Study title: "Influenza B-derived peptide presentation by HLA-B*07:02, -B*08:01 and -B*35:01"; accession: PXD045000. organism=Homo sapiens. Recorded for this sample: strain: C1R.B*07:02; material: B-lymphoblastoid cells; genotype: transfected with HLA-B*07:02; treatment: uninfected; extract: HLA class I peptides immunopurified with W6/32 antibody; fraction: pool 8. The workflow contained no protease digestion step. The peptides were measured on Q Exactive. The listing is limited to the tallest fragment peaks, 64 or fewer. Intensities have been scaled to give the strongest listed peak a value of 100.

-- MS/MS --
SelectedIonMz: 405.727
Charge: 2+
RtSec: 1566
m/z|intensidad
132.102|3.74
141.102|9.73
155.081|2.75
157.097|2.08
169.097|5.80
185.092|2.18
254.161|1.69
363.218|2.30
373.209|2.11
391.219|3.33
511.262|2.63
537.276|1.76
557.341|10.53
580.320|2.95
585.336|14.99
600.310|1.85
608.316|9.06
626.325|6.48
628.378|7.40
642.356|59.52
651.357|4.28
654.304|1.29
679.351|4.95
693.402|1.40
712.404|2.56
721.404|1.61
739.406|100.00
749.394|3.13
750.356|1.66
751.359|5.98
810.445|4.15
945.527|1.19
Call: APGPREAL [0.99]
Modified residues: none
Chemical formula: C35H59N11O11
Monoisotopic mass: 809.4396 Da
Share of listed intensity explained: 80%
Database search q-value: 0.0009
Marked peaks:
739.406 → y_7
642.356 → y_6
585.336 → y_5
141.102 → a_2
608.316 → b_6
169.097 → b_2
679.351 → b_7
651.357 → a_7
810.445 → precursor
132.102 → y_1
580.320 → a_6
155.081 → int(PG)
537.276 → int(PGPRE)
254.161 → int(PR)
721.404 → y_7-18